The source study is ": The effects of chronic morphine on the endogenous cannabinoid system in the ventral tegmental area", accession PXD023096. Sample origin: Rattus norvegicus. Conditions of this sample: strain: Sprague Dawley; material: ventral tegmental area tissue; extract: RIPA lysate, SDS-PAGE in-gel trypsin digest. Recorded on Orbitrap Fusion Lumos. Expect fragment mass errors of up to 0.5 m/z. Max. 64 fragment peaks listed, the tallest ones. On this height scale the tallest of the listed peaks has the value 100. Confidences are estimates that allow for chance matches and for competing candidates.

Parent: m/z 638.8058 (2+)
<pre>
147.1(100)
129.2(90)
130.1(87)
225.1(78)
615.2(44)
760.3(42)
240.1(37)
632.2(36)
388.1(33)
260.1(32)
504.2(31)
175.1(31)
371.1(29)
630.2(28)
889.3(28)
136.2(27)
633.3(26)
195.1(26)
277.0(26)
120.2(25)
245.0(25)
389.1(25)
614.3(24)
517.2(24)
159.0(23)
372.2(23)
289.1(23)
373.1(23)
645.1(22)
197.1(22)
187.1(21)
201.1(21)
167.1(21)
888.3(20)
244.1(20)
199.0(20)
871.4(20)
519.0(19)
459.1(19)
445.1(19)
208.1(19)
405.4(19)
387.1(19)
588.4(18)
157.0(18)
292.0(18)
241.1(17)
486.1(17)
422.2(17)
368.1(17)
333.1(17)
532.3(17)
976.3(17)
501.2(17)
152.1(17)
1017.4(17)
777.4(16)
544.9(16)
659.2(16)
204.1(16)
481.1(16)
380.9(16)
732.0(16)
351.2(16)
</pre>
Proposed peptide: [Gln->pyro-Glu]-QEFEKQDELK (very strong)
Chemical formula: C56H85N13O21 | Monoisotopic mass: 1275.5983 Da | Error: -1.0 ppm | Backbone bonds with an ion: 7 of 9 | Species: Rattus norvegicus
Assignments: {"y1": 147.1, "y5-NH3": 615.2, "y6": 760.3, "y5": 632.2, "b3": 388.1, "y2": 260.1, "y4": 504.2, "y3-H2O or b3-NH3": 371.1, "y7": 889.3, "y3": 389.1, "b4": 517.2, "b5": 645.1, "b7": 888.3, "y4-H2O": 486.1, "b8": 1017.4}